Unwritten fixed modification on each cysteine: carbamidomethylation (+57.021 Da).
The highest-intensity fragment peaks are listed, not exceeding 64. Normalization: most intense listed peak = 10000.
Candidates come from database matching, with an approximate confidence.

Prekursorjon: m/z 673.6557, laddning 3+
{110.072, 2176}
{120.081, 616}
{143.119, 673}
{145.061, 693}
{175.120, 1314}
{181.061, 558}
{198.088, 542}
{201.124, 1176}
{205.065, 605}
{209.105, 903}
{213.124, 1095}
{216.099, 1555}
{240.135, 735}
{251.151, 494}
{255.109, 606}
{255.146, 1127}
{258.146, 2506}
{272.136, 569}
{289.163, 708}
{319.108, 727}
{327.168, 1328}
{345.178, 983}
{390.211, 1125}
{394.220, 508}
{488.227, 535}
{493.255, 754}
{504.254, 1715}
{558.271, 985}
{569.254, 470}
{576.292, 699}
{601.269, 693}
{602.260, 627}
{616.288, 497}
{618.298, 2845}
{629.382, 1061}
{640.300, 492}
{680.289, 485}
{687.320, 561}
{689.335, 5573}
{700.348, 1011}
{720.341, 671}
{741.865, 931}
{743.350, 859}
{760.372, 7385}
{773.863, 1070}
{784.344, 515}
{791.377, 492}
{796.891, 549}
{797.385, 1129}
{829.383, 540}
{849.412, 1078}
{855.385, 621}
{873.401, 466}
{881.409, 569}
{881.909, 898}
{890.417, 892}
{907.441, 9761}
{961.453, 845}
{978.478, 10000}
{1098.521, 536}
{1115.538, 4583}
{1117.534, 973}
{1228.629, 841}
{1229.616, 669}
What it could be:
* SGLSQM[Oxidation]GNLHAFAANNTNR	confident, 99%
Intensity explained: 82% | Protein: Protein lin-9 homolog (LIN9, Q5TKA1) | Taxon: Homo sapiens | Measured neutral mass: 2017.945 Da | Residues whose order the peaks leave open: S1-G2, G7-N8
Explained peaks:
{110.072, 2176} immonium H
{120.081, 616} immonium F
{143.119, 673} unknown
{145.061, 693} b2
{175.120, 1314} y1
{181.061, 558} unknown
{198.088, 542} internal-SQ-H2O
{201.124, 1176} internal-LS
{205.065, 605} internal-M[Oxidation]G
{209.105, 903} internal-HA
{213.124, 1095} unknown
{216.099, 1555} internal-SQ
{240.135, 735} b3-H2O
{251.151, 494} internal-LH
{255.109, 606} unknown
{255.146, 1127} unknown
{258.146, 2506} b3
{272.136, 569} y2-NH3
{289.163, 708} y2
{319.108, 727} internal-M[Oxidation]GN
{327.168, 1328} b4-H2O
{345.178, 983} b4
{390.211, 1125} y3
{394.220, 508} unknown
{488.227, 535} unknown
{493.255, 754} unknown
{504.254, 1715} y4
{558.271, 985} y10²⁺
{569.254, 470} unknown
{576.292, 699} unknown
{601.269, 693} y5-NH3
{602.260, 627} b6-H2O
{616.288, 497} unknown
{618.298, 2845} y5
{629.382, 1061} unknown
{640.300, 492} unknown
{680.289, 485} unknown
{687.320, 561} unknown
{689.335, 5573} y6
{700.348, 1011} y13²⁺
{720.341, 671} unknown
{741.865, 931} y14-CH4SO²⁺
{743.350, 859} y7-NH3
{760.372, 7385} y7
{773.863, 1070} y14²⁺
{784.344, 515} unknown
{791.377, 492} unknown
{796.891, 549} unknown
{797.385, 1129} unknown
{829.383, 540} y15-NH3²⁺
{849.412, 1078} y16-CH4SO²⁺
{855.385, 621} unknown
{873.401, 466} unknown
{881.409, 569} y16²⁺
{881.909, 898} y16²⁺ isotope
{890.417, 892} y8-NH3
{907.441, 9761} y8
{961.453, 845} y9-NH3
{978.478, 10000} y9
{1098.521, 536} y10-NH3
{1115.538, 4583} y10
{1117.534, 973} unknown
{1228.629, 841} y11
{1229.616, 669} unknown

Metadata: The sample under study is from Homo sapiens. Note that fragmentation was by HCD.